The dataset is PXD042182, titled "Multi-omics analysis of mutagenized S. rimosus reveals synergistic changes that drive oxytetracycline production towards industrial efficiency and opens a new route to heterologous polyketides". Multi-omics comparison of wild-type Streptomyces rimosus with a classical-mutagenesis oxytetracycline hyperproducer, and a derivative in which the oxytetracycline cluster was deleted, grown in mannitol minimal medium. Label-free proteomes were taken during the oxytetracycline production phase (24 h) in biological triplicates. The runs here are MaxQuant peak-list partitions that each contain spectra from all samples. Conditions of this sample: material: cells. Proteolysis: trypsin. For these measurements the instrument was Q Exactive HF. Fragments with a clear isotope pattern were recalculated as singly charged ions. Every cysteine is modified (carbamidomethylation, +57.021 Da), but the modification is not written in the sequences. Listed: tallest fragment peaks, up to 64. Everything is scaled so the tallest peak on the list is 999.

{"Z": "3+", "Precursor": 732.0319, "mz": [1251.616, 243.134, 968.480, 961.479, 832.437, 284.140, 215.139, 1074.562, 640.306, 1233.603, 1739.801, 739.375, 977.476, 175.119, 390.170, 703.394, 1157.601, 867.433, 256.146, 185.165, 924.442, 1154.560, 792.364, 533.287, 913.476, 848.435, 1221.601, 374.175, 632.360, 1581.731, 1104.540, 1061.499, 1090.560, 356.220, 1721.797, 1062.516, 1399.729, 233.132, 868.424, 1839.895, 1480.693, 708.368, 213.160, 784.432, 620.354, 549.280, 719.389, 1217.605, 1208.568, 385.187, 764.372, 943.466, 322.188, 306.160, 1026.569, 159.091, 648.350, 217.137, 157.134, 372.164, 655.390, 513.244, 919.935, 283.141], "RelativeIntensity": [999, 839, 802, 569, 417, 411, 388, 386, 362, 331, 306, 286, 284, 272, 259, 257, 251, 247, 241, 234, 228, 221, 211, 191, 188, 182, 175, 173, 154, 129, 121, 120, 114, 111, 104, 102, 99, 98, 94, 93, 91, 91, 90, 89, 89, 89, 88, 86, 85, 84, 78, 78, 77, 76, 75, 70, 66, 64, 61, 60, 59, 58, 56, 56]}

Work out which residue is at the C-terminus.
Arginine, R.

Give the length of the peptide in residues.
Peptide length = 21 residues.

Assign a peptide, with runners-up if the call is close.
LEIVGTTGGSAFHSEGTVEFR, confident

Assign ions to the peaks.
y1 at 175.119, a2 at 215.139, b2 at 243.134, y2 at 322.188, b3 at 356.220, int. FHS at 372.164, y11 2+ at 640.306, y6 at 708.368, y18 2+ at 919.935, y8 at 924.442, y9 at 1061.499, y10 at 1208.568, y14 at 1480.693, y15 at 1581.731, y17-H2O at 1721.797, y17 at 1739.801

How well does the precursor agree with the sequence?
The error is +1.7 ppm, given a calculated m/z of 732.0307.

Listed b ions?
b2 and b3.

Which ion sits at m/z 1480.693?
The ion y14 gives the peak at m/z 1480.693; it corresponds to the last 14 residues (GGSAFHSEGTVEFR), charge 1+.

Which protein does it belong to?
UPF0225 protein SRIMR7_00990 (SRIMR7_00990, A0ABY3YS08), residues 86 to 106.